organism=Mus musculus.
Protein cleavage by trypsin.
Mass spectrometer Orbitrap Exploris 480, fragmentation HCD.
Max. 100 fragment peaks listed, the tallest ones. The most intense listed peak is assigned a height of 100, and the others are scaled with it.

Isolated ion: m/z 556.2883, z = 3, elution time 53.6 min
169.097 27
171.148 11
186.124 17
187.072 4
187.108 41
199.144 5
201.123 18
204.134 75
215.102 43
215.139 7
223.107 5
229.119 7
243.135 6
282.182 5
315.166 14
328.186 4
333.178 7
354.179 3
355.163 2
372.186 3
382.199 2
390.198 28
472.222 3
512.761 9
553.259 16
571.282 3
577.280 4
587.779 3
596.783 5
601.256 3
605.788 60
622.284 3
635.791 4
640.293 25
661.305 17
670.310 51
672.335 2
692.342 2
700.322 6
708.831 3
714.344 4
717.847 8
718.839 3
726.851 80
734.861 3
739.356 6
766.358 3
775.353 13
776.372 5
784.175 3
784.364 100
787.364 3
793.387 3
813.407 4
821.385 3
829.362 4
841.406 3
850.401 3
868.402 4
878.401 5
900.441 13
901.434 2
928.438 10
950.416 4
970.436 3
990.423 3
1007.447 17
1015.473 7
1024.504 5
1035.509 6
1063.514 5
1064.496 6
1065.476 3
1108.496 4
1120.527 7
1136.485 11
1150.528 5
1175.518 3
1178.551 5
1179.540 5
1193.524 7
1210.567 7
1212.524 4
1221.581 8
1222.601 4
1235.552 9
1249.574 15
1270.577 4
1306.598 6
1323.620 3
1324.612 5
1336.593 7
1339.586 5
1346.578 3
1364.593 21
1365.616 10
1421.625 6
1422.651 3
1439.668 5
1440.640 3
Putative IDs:
  VVVVDGKEESEYSVK (prob. 85%)
Modifications: none | Formula: C73H119N17O27 | Calculated monoisotopic mass: 1665.8461 Da | Precursor mass error: -1.8 ppm | Bonds covered: 3 of 14 | Taxon: Mus musculus
Annotated peaks:
| m/z | ion |
|---|---|
| 171.15 | a2 |
| 199.14 | b2 |
| 635.79 | y11++ |
| 734.86 | y13++ |
| 970.44 | y8 |
| 1270.58 | y11 |